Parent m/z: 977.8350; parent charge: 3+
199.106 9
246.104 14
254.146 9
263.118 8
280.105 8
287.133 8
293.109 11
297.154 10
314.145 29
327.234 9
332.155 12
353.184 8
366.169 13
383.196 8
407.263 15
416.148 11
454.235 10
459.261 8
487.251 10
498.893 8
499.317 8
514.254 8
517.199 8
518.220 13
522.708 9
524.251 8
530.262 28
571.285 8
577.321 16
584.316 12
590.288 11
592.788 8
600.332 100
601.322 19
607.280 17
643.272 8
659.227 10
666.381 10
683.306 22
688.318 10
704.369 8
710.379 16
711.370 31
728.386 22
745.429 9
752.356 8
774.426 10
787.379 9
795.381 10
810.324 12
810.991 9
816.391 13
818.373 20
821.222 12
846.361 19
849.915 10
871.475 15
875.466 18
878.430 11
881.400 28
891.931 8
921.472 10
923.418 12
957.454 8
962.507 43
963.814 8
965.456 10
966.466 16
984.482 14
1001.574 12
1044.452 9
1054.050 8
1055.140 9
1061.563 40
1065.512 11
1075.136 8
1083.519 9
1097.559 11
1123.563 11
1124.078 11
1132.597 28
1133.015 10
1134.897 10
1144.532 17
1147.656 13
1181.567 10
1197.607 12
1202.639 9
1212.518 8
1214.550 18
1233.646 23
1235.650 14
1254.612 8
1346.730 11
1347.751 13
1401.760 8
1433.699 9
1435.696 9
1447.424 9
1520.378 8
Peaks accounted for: 600.332 (y5), 728.386 (y6 +Q), 875.466 (y7 +F), 962.507 (y8 +S), 1061.563 (y9 +V), 1132.597 (y10 +A), 1233.646 (y11 +T), 1346.730 (y12 +L), 530.262 (b5), 1083.519 (b11), 710.379 (y6-H2O), 711.370 (y6-NH3), 795.381 (b8-NH3), 1065.512 (b11-H2O), 353.184 (int. PTPG)
Suggested sequence: MTVPTPGQDGVEYPILTAVSFQPLDQK
Conf.: 0.90
Not ruled out: none found
Modified residues: none
Theoretical neutral mass: 2930.4736 Da
Mass error: +3.3 ppm
Bond coverage: 10 of 26
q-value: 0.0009
Taxon: Mus musculus
Precursor neutral mass: 2930.483 Da

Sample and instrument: This one is from Mus musculus. Sample conditions: material: sperm from caudal epididymis; time: 8 weeks old; multiplexed genotypes: Tmem232 knockout and wild type. The digestion used trypsin. Recorded on timsTOF Pro. Where isotope peaks gave a fragment's charge, it was converted to its singly charged m/z.